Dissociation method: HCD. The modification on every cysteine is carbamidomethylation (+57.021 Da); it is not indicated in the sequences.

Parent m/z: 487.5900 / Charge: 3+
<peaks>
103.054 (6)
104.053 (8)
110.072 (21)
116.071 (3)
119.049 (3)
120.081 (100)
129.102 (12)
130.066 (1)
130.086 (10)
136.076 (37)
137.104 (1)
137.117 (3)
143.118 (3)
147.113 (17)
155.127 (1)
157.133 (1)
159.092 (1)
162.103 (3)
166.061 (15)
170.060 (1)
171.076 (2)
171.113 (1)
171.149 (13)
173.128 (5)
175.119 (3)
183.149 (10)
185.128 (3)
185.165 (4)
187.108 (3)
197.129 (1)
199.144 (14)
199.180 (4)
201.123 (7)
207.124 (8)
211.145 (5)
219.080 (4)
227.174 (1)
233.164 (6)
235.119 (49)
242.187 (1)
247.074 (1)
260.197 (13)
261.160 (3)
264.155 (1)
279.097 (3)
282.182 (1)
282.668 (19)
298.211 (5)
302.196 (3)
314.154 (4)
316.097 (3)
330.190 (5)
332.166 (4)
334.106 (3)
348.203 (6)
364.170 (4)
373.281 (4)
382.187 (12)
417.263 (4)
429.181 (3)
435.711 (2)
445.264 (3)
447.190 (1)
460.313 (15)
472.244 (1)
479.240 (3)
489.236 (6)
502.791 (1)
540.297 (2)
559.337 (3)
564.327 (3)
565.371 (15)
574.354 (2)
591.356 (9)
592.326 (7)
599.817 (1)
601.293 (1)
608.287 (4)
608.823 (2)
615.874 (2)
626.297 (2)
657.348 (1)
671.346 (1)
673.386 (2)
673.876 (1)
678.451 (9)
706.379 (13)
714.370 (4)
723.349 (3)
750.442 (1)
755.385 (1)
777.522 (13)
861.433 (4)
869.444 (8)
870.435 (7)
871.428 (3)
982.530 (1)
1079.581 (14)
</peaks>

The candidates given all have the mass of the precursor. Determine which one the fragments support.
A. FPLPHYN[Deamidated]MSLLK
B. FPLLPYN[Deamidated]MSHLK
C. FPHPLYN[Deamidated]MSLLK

C (FPHPLYN[Deamidated]MSLLK).

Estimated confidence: confident
Ions assigned: 104.053 M immonium | 110.072 H immonium | 120.081 F immonium | 129.102 y1-H2O | 130.086 y1-NH3 | 136.076 Y immonium | 147.113 y1 | 173.128 internal SL-CO | 183.149 internal PL-CO | 199.180 internal LL-CO | 201.123 internal SL | 207.124 internal PH-CO | 211.145 internal PL | 219.080 internal MS | 227.174 internal LL | 235.119 internal PH | 242.187 y2-H2O | 247.074 internal N[Deamidated]M | 260.197 y2 | 279.097 internal YN[Deamidated] | 314.154 internal MSL-H2O | 316.097 internal N[Deamidated]MS-H2O | 332.166 internal MSL | 334.106 internal N[Deamidated]MS | 348.203 internal HPL | 373.281 y3 | 382.187 b3 | 435.711 b7^2 | 447.190 internal N[Deamidated]MSL | 460.313 y4 | 479.240 b4 | 489.236 internal PLYN[Deamidated] | 540.297 y9^2 | 564.327 a5 | 591.356 y5 | 592.326 b5 | 599.817 y10-H2O^2 | 601.293 b10^2 | 608.823 y10^2 | 657.348 y11^2 | 706.379 y6 | 723.349 internal PHPLYN[Deamidated] | 755.385 b6 | 869.444 y7 | 982.530 y8 | 1079.581 y9